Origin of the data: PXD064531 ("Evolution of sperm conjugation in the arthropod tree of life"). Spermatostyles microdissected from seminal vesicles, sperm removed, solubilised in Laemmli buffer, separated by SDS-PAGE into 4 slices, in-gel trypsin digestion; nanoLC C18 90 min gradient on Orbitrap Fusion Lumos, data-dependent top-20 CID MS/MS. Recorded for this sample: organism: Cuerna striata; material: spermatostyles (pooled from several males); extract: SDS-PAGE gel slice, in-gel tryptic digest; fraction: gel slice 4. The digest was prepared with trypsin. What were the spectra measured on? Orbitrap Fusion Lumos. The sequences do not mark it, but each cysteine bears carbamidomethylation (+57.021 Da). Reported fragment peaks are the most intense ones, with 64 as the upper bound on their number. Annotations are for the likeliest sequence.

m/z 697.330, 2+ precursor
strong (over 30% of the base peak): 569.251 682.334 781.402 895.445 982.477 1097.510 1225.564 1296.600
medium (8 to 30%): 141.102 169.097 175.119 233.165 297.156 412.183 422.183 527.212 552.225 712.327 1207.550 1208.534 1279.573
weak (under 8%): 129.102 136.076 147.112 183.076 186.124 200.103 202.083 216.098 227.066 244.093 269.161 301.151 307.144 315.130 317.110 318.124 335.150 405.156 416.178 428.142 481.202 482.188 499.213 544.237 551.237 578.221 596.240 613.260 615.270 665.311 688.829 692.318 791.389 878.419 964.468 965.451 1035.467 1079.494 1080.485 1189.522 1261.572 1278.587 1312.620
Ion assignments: 175.119 y1 +R, 335.150 y2 +C, 422.183 y3 +S, 569.251 y4 +F, 682.334 y5 +I, 781.402 y6 +V, 895.445 y7 +N, 982.477 y8 +S, 1097.510 y9 +D, 1225.564 y10 +Q, 1296.600 y11 +A, 169.097 b2 +PA, 297.156 b3 +Q, 412.183 b4 +D, 499.213 b5 +S, 613.260 b6 +N, 712.327 b7 +V, 318.124 y2-NH3, 405.156 y3-NH3, 551.237 y4-H2O, 552.225 y4-NH3, 665.311 y5-NH3, 878.419 y7-NH3, 964.468 y8-H2O, 965.451 y8-NH3, 1079.494 y9-H2O, 1080.485 y9-NH3, 1207.550 y10-H2O, 1208.534 y10-NH3, 1278.587 y11-H2O, 1279.573 y11-NH3, 481.202 b5-H2O, 482.188 b5-NH3, 141.102 a2, 269.161 a3, 200.103 int. AQ, 202.083 int. SN, 216.098 int. QD-CO, 244.093 int. QD, 301.151 int. SNV, 315.130 int. AQD, 317.110 int. DSN, 416.178 int. DSNV
Peptide candidates:
  PAQDSNVIFSCR, probability 99%
Chemical formula: C58H92N18O20S | Monoisotopic mass: 1392.6456 Da | Backbone bonds with an ion: 11 of 11 | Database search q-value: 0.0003 | From protein: Rhodanese domain-containing protein (g.29833, A0A1B6G2F7) | Position in protein: 151-162